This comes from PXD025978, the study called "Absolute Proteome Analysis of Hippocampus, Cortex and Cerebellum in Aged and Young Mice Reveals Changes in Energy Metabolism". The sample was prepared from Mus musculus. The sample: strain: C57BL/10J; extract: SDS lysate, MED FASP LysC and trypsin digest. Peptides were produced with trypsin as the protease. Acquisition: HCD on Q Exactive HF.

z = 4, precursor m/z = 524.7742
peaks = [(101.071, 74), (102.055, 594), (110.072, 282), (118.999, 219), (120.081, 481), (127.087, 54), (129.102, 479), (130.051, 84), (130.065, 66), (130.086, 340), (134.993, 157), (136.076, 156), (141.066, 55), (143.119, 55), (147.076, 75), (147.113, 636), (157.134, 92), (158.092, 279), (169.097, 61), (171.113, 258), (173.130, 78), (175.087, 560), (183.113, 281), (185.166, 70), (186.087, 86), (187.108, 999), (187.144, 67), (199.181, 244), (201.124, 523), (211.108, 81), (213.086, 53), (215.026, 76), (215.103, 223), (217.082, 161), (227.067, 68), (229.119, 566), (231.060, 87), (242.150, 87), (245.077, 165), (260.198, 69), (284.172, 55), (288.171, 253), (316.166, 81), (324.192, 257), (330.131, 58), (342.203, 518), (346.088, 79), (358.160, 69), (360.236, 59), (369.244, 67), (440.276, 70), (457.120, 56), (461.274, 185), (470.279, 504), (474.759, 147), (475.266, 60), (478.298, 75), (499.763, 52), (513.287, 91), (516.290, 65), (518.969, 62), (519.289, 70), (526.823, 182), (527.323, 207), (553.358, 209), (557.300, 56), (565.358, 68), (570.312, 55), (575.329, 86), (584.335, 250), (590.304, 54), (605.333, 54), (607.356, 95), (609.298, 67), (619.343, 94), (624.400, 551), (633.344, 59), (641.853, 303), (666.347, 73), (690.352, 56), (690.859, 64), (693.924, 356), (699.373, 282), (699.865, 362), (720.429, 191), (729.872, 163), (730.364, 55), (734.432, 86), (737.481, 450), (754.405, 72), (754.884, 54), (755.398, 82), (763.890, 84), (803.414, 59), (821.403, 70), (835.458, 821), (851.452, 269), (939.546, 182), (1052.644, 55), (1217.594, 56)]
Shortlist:
#1 EVLLDEDDDLW[+15.9949]IALRHK (strong)
Molecular formula: C93H146N24O31
Calculated monoisotopic mass: 2095.0586 Da
Bonds covered: 15 of 16
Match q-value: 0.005
Protein match: Syntaxin-binding protein 1 (Stxbp1, O08599)
Species: Mus musculus
Explained peaks:
m/z 147.113: y1
m/z 284.172: y2
m/z 440.276: y3
m/z 553.358: y4
m/z 624.400: y5
m/z 737.481: y6
m/z 369.244: y6^2
m/z 939.546: y7
m/z 470.279: y7^2
m/z 1052.644: y8
m/z 526.823: y8^2
m/z 584.335: y9^2
m/z 641.853: y10^2
m/z 699.373: y11^2
m/z 763.890: y12^2
m/z 821.403: y13^2
m/z 229.119: b2
m/z 342.203: b3
m/z 570.312: b5
m/z 129.102: y1-H2O
m/z 130.086: y1-NH3
m/z 607.356: y5-NH3
m/z 575.329: y9-H2O^2
m/z 633.344: y10-NH3^2
m/z 690.352: y11-H2O^2
m/z 690.859: y11-NH3^2
m/z 754.884: y12-H2O^2
m/z 211.108: b2-H2O
m/z 324.192: b3-H2O
m/z 102.055: a1
m/z 201.124: a2
m/z 217.082: internal DE-CO
m/z 227.067: internal DE-H2O
m/z 231.060: internal DD
m/z 245.077: internal DE
m/z 288.171: internal LW[+15.9949]-CO
m/z 316.166: internal LW[+15.9949]
m/z 346.088: internal DDD
m/z 358.160: internal LDE
m/z 110.072: imm. H
m/z 527.323: y8^2+i